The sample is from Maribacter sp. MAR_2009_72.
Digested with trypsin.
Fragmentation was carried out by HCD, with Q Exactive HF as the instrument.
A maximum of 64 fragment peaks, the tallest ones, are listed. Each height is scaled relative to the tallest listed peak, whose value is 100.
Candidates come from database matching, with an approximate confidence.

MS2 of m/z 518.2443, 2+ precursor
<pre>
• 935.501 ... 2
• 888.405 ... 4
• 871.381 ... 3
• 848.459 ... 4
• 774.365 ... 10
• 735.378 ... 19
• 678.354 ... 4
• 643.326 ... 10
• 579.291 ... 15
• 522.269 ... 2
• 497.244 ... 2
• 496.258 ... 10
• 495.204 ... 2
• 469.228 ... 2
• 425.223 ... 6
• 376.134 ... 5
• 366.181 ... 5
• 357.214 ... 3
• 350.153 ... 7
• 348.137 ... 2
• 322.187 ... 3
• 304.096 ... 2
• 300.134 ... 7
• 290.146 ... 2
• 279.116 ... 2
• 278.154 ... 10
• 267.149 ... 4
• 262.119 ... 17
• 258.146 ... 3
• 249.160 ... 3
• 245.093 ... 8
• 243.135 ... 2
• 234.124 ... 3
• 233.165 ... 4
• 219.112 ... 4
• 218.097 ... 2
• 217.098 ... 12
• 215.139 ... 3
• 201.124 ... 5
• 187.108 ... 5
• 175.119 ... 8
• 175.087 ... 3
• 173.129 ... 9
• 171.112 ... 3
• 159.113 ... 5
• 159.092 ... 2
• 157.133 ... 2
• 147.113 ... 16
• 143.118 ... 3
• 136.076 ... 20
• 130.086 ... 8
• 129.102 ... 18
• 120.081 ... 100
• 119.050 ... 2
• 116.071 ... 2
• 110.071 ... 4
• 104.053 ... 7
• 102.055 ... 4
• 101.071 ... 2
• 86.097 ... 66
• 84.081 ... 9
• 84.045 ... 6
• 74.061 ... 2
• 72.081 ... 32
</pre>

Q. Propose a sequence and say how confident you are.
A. FNMFAFMK [0.99]

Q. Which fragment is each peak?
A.
84.081	imm(K-NH3)
104.053	imm(M)
120.081	imm(F)
129.102	y1-H2O
130.086	y1-NH3
147.113	y1
234.124	a2
245.093	b2-NH3
262.119	b2
278.154	y2
350.153	int. MFA
366.181	int. FAF
376.134	b3-NH3
425.223	y3
496.258	y4
643.326	y5
774.365	y6
871.381	y7-NH3
888.405	y7